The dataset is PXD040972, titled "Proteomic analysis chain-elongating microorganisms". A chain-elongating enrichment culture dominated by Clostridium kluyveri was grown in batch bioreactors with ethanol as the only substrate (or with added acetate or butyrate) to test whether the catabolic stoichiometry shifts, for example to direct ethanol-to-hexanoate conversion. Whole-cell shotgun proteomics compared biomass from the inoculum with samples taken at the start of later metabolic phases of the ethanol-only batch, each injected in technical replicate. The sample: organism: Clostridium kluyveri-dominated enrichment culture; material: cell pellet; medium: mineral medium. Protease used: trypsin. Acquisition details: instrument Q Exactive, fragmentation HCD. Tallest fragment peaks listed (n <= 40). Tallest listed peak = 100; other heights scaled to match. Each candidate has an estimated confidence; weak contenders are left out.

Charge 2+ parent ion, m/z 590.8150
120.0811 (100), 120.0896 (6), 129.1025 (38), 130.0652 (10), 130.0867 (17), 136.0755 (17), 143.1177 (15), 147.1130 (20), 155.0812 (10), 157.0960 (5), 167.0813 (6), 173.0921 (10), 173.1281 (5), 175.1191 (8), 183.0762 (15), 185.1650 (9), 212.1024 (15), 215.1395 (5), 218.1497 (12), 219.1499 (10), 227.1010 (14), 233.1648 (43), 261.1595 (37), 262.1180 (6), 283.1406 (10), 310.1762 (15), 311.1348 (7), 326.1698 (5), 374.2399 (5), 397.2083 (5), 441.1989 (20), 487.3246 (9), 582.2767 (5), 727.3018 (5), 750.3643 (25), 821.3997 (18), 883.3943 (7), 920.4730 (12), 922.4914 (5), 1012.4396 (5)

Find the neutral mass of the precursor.
That works out to 1179.615 Da: (m/z − 1.00728) × 2.

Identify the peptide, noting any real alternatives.
IFVAPEVDYK, probability 99%

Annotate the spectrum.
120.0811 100 imm. F
120.0896 6 ?
129.1025 38 y1-H2O
130.0652 10 ?
130.0867 17 y1-NH3
136.0755 17 imm. Y
143.1177 15 ?
147.1130 20 y1
155.0812 10 ?
157.0960 5 ?
167.0813 6 ?
173.0921 10 ?
173.1281 5 ?
175.1191 8 ?
183.0762 15 ?
185.1650 9 ?
212.1024 15 ?
215.1395 5 ?
218.1497 12 ?
219.1499 10 ?
227.1010 14 int(PE)
233.1648 43 a2
261.1595 37 b2
262.1180 6 ?
283.1406 10 ?
310.1762 15 y2
311.1348 7 ?
326.1698 5 int(PEV)
374.2399 5 ?
397.2083 5 int(VAPE)
441.1989 20 int(PEVD)
487.3246 9 ?
582.2767 5 ?
727.3018 5 ?
750.3643 25 y6
821.3997 18 y7
883.3943 7 ?
920.4730 12 y8
922.4914 5 ?
1012.4396 5 ?

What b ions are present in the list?
b2.